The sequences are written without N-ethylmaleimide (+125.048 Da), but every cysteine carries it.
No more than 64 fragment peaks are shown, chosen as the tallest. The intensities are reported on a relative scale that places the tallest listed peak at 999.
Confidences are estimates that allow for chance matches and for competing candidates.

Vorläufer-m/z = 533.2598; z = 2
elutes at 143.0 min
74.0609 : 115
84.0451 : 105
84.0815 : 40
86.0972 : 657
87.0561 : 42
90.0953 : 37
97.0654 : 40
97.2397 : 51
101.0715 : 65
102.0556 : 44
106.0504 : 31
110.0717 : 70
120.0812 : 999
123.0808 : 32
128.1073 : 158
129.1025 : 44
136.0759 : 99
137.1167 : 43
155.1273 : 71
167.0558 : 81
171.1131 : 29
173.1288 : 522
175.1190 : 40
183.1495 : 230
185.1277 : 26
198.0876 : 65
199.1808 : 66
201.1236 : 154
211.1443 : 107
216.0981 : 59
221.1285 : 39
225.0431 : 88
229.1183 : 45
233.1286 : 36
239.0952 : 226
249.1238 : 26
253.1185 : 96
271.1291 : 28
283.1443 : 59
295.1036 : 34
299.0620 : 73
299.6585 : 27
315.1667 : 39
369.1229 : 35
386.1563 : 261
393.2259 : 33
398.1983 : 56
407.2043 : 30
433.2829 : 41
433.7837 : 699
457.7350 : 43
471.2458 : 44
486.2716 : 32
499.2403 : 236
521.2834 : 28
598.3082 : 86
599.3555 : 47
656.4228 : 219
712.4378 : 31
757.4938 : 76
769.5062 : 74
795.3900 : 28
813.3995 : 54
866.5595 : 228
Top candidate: [+42.0106]-IDDIVNTFS (confidence 0.65)
Fragment ions: 74.0609 = Imm-T; 86.0972 = Imm-L/I; 87.0561 = Imm-N; 106.0504 = y1; 120.0812 = Imm-F; 128.1073 = a1; 253.1185 = y2; 271.1291 = b2; 315.1667 = internal VNT; 386.1563 = b3; 471.2458 = a4; 499.2403 = b4; 598.3082 = b5; 795.3900 = y7; 813.3995 = b7

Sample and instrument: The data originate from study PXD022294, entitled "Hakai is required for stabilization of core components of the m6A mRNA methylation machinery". The sample material stems from Drosophila melanogaster. Sample details: strain: S2R+; material: cells; silac mix: Hakai knockdown (heavy) vs lacZ control knockdown (light), forward. Proteins were cut into peptides with trypsin. Tandem mass spectra were obtained on Q Exactive Plus by means of HCD fragmentation.